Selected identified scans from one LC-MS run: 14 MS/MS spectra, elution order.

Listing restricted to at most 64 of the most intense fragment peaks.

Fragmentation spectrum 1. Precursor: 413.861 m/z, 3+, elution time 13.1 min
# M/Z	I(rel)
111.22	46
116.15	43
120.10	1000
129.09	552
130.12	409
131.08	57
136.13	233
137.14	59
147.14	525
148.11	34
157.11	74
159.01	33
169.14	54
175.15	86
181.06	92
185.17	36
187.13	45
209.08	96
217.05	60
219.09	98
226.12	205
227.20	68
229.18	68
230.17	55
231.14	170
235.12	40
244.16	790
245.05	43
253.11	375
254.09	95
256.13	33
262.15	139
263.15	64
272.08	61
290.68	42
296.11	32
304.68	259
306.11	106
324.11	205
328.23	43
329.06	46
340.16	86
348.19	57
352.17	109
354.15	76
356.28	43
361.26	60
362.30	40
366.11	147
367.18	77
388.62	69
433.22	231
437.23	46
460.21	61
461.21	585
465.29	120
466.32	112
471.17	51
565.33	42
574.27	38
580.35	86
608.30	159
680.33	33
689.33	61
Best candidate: HDAHFVSSDPK, very high, 99%
Annotation:
120.10  F immonium
129.09  y1-18
147.14  y1
226.12  y2-18
231.14  b4(2+)
235.12  b2-18
244.16  y2
253.11  b2
304.68  b5(2+)
306.11  b3-18
324.11  b3
354.15  b6(2+)
433.22  a4
461.21  b4
608.30  b5
689.33  b6-18

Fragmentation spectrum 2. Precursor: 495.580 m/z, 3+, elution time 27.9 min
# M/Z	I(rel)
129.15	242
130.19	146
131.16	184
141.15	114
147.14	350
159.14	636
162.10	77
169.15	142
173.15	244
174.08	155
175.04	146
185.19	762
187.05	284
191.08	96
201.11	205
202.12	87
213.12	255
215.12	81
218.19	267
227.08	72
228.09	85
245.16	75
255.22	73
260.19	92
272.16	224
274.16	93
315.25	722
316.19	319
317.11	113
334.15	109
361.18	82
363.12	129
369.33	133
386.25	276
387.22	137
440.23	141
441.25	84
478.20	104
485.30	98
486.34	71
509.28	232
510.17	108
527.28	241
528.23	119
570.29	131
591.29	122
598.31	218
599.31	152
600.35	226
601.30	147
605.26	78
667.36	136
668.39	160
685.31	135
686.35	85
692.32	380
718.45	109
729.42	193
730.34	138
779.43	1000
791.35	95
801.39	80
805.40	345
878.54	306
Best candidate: RDPASASAEDVAPAK, very high, 99%
Annotation:
129.15  a1 or y1-18
147.14  y1
185.19  b3(2+)
201.11  y2-17
218.19  y2
255.22  b2-17
272.16  b2
315.25  y3
369.33  b3 or y4-17
386.25  y4
440.23  b4
485.30  y5
509.28  b5-18
527.28  b5
570.29  a6
598.31  b6
600.35  y6
667.36  b7-18
685.31  b7
729.42  y7

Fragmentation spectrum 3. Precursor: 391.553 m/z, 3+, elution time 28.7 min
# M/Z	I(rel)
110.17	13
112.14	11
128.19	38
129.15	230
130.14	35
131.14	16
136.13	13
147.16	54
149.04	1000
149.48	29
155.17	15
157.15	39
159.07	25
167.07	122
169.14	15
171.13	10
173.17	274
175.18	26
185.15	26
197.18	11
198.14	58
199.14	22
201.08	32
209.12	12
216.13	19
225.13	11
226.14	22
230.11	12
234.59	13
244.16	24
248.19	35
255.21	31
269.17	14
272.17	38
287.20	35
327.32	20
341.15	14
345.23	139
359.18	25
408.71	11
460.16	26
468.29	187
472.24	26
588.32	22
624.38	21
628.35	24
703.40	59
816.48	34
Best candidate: TVGVIDKDPTK, very high, 99%
Annotation:
129.15  y1-18
147.16  y1
173.17  a2 or y3(2+)
201.08  b2
248.19  y2
327.32  y3-18
345.23  y3
460.16  y4
588.32  y5
703.40  y6
816.48  y7

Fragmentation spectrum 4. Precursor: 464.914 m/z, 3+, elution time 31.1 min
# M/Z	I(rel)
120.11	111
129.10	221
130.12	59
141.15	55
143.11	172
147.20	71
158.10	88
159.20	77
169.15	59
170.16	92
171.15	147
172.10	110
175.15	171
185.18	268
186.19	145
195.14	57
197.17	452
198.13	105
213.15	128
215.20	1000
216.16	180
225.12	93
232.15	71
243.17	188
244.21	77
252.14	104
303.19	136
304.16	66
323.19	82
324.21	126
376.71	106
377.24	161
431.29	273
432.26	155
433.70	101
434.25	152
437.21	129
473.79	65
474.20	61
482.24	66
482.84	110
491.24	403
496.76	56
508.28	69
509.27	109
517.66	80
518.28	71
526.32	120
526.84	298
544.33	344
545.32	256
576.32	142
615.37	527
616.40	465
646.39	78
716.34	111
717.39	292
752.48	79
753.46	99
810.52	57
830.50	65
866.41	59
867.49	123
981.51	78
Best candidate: EIVANGGHAIQAGR, very high, 99%
Annotation:
158.10  y1-17
175.15  y1
215.20  a2
225.12  b2-18
232.15  y2
243.17  b2
303.19  y3
324.21  b3-18
376.71  y7(2+)
431.29  y4
433.70  y9(2+)
491.24  y10(2+)
509.27  b5-18
526.32  y11(2+) or y5-18
544.33  y5
615.37  y6
752.48  y7
866.41  y9

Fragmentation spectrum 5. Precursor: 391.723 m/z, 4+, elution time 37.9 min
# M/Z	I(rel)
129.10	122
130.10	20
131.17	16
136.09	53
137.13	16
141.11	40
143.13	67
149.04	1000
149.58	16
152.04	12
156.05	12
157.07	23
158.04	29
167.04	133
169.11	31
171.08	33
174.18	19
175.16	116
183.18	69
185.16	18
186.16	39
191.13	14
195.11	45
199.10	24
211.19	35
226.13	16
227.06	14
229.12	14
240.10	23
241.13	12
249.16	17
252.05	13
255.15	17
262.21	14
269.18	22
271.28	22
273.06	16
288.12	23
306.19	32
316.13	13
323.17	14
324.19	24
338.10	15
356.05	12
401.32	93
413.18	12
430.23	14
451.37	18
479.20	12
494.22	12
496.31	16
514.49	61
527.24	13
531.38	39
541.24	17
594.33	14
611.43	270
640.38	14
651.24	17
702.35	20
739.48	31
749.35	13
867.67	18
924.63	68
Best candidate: VANSMHGQKPILLR, very high, 99%
Annotation:
157.07  y1-18
158.04  y1-17
171.08  b2
175.16  y1
271.28  y2-17
288.12  y2
306.19  y5(2+)
401.32  y3
514.49  y4
531.38  y9(2+)
611.43  y5
739.48  y6
924.63  y8

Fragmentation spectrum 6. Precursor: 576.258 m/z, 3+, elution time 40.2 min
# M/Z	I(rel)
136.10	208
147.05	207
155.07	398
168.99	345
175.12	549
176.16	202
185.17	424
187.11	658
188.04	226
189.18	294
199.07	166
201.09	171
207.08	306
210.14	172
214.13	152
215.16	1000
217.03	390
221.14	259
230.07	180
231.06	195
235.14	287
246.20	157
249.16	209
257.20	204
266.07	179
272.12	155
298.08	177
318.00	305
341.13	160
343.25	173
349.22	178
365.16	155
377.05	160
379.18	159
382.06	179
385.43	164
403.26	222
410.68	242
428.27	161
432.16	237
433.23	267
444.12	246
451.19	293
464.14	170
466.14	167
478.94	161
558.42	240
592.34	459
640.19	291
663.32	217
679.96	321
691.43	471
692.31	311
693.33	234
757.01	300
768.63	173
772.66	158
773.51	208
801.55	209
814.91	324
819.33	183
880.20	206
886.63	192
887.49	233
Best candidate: VDSFTDDQKVEC[+57.0215]QR, high, 90%
Annotation:
175.12  y1
187.11  a2
215.16  b2
592.34  y4
640.19  y10(2+)
691.43  y5
757.01  y12(2+)
819.33  y6

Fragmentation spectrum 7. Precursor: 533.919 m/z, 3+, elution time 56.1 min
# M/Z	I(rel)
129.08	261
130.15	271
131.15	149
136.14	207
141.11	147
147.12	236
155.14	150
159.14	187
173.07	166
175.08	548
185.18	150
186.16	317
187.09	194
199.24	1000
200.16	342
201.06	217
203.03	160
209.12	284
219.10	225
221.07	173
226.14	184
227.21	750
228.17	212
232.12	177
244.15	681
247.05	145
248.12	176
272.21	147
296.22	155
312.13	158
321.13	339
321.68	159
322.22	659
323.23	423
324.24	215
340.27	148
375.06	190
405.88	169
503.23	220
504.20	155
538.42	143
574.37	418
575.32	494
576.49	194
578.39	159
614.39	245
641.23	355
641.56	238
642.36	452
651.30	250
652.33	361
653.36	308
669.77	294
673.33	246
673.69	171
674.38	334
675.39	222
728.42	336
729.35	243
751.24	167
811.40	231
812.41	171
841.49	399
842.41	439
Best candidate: MDQASADAHVASALGR, high, 90%
Annotation:
175.08  y1
219.10  a2
232.12  y2
247.05  b2
375.06  b3
405.88  y8(2+)
503.23  y5
574.37  y6
673.33  y7

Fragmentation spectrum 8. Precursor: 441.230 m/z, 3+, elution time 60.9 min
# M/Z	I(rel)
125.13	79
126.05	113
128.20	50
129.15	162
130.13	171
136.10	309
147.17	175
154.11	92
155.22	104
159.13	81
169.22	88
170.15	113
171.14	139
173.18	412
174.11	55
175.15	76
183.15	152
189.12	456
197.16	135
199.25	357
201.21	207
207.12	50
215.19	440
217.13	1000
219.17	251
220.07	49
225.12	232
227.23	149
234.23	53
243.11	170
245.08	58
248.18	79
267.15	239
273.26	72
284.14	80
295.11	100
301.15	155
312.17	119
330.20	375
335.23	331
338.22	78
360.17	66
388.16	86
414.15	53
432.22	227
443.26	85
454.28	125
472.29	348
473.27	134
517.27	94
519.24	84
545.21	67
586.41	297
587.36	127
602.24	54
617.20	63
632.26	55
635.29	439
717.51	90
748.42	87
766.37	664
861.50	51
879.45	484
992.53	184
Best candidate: LSELLMYHSTK, very high, 99%
Annotation:
129.15  y1-18
130.13  y1-17
136.10  Y immonium
147.17  y1
173.18  a2
183.15  b2-18
201.21  b2
248.18  y2
312.17  b3-18
330.20  b3
335.23  y3
443.26  b4
454.28  y4-18
472.29  y4
473.27  y4 isotope
635.29  y5
748.42  y6-18
766.37  y6
861.50  y7-18
879.45  y7
992.53  y8

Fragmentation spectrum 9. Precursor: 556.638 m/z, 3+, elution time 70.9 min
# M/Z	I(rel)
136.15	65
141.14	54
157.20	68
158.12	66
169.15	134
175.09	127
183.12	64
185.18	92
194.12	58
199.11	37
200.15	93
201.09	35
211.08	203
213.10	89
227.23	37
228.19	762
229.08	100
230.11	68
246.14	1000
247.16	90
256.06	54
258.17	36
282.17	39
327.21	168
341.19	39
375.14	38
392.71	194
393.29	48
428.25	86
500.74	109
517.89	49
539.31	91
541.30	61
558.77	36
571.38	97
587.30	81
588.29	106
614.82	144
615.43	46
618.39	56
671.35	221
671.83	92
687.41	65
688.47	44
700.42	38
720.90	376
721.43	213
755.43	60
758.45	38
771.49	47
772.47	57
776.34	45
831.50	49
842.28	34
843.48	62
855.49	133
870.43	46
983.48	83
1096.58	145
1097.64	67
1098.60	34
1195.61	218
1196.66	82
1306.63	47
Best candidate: VQVLLDTDGRPLDAR, very high, 99%
Annotation:
157.20  y1-18
175.09  y1
200.15  a2
211.08  b2-17
228.19  b2
246.14  y2
327.21  b3
392.71  y7(2+)
500.74  y9(2+)
558.77  y10(2+)
571.38  y5
614.82  y11(2+)
671.35  y12(2+)
720.90  y13(2+)
983.48  y9-17

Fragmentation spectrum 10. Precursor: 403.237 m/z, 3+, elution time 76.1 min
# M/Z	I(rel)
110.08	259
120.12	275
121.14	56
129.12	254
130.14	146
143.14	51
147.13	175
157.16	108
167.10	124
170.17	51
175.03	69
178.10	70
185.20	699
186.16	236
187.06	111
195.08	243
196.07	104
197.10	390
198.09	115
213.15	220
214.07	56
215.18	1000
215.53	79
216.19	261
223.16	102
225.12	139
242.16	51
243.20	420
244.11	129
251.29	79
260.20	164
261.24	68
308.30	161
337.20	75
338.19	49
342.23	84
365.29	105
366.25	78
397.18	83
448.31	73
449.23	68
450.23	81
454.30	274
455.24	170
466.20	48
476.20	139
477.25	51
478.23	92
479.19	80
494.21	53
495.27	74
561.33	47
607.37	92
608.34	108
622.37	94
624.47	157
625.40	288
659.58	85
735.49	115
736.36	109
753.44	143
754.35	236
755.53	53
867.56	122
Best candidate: VLEIEGLGHLK, very high, 99%
Annotation:
110.08  H immonium
129.12  y1-18
147.13  y1
185.20  a2
213.15  b2
242.16  y2-18
243.20  y2-17
260.20  y2
342.23  b3
397.18  y3
454.30  y4
607.37  y6-17
624.47  y6
753.44  y7
754.35  b7
755.53  b7 isotope

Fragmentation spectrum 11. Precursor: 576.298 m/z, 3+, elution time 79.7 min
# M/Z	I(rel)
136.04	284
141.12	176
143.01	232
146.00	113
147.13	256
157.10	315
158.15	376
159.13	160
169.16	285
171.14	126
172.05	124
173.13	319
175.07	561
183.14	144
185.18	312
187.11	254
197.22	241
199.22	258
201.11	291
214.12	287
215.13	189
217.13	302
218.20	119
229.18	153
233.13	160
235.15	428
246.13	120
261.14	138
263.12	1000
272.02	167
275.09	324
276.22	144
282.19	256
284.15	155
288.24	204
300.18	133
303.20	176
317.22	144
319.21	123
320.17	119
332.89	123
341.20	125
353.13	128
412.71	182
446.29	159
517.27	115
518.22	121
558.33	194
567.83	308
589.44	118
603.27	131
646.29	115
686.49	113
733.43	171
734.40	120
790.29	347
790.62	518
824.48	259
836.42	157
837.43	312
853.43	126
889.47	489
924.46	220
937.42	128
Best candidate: SPSSYAPLAAALSHGAAR, very high, 98%
Annotation:
136.04  Y immonium
157.10  a2 or y1-18
175.07  y1
185.18  b2
246.13  y2
272.02  b3
317.22  y3
567.83  y12(2+)
603.27  y13(2+)
853.43  y9
924.46  y10

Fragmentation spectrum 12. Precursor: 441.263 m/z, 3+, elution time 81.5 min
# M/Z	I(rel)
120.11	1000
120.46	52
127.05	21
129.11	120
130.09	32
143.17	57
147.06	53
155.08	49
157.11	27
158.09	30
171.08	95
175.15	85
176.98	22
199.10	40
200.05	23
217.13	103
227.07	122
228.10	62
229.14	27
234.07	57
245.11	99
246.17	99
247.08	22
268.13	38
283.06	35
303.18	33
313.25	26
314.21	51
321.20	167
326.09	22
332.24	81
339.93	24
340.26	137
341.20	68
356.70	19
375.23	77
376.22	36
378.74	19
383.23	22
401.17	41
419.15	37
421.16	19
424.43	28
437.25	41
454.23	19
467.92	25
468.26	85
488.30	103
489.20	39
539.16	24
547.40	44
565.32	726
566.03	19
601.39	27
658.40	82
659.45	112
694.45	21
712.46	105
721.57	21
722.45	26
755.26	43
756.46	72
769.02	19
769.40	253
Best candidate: KVPELPGLLEAR, very high, 99%
Annotation:
157.11  y1-18
158.09  y1-17
175.15  y1
245.11  y4(2+)
246.17  y2
375.23  y3
437.25  b4-17
454.23  b4
488.30  y4
489.20  y4 isotope
565.32  b11-18(2+)
601.39  y5
658.40  y6
721.57  b7

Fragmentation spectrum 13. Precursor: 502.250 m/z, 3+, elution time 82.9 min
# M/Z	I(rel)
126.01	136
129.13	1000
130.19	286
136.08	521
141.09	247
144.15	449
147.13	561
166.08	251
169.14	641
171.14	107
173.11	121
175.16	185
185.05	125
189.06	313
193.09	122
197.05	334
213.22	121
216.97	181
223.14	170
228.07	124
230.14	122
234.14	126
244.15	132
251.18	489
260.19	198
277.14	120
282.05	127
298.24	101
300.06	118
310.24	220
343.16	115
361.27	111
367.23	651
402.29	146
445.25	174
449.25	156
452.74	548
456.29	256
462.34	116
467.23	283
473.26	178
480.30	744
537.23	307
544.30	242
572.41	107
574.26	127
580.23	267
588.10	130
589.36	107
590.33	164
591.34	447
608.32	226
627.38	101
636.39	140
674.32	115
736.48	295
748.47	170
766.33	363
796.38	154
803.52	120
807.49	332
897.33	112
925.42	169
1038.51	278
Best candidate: DTIHIEGMQLGYK, very high, 99%
Annotation:
129.13  y1-18
136.08  Y immonium
147.13  y1
189.06  a2
234.14  b4(2+)
310.24  y2
367.23  y3
449.25  b8(2+) or b4-18
467.23  b4
480.30  y4
580.23  b5
589.36  b11-18(2+)
590.33  y5-18
591.34  y5-17
608.32  y5
766.33  b7
796.38  y7
897.33  b8
925.42  y8
1038.51  y9

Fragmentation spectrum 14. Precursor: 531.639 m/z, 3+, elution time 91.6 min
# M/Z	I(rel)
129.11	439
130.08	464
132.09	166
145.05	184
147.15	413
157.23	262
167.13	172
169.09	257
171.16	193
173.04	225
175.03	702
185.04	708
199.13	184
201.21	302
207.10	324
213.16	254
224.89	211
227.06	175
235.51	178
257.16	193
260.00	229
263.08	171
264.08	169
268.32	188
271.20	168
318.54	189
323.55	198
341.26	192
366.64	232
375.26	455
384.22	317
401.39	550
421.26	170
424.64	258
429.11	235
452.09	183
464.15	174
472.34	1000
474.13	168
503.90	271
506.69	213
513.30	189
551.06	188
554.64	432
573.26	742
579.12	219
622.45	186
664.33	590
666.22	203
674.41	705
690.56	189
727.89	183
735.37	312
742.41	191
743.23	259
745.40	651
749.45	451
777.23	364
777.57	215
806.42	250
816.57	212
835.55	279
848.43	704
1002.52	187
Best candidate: LGLHDQLAATTALLR, very high, 99%
Annotation:
171.16  b2
175.03  y1
201.21  y3(2+)
401.39  y3
421.26  b4
424.64  b8(2+)
472.34  y4
573.26  y5
664.33  b6
674.41  y6
745.40  y7
816.57  y8
848.43  b8
1002.52  b10-18

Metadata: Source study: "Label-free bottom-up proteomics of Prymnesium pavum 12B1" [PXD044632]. The sample comes from Prymnesium parvum. Sample details: strain: 12B1; material: lyophilized cell pellet; extract: tryptic peptides (urea/SDS lysate). enzyme=trypsin. MS instrument: Orbitrap Fusion | fragmentation: HCD. Fragment m/z values are accurate only to about 0.5.